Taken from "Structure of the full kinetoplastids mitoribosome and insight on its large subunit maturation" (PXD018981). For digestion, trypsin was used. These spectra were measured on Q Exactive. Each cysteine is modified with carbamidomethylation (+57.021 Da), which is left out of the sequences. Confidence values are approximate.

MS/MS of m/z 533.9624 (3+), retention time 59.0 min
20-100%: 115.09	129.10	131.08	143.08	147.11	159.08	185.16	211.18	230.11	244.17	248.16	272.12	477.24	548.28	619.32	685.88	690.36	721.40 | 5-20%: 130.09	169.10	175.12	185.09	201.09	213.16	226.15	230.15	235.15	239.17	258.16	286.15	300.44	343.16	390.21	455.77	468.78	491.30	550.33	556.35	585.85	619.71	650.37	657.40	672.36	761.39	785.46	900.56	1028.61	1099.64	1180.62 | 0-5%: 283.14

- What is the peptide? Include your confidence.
  1. SAAAEAAQTKVQSIPK, probability 0.99

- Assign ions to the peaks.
  m/z 244.17: y2
m/z 131.08: a2
m/z 159.08: b2
m/z 143.08: internal-AA
m/z 230.11: b3
m/z 129.10: y1-H2O
m/z 721.40: y14²⁺
m/z 115.09: internal-AA-CO
m/z 272.12: internal-AAE
m/z 147.11: y1
m/z 685.88: y13²⁺
m/z 550.33: y10²⁺
m/z 226.15: y2-H2O
m/z 201.09: internal-AE
m/z 1099.64: y10
m/z 1028.61: y9
m/z 585.85: y11²⁺
m/z 650.37: y12²⁺
m/z 343.16: internal-AAAE
m/z 230.15: internal-TK
m/z 130.09: y1-NH3
m/z 283.14: b4-H2O

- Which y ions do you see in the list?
  y1, y2, y9, y10, y11, y12, y13 and y14.

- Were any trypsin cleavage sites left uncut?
  1: after K10.

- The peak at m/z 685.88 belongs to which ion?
  The peak at m/z 685.88 is y13²⁺: the last 13 residues (AEAAQTKVQSIPK), charge 2+.

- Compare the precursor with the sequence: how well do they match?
  Theoretical m/z 533.9615; mass error +1.6 ppm.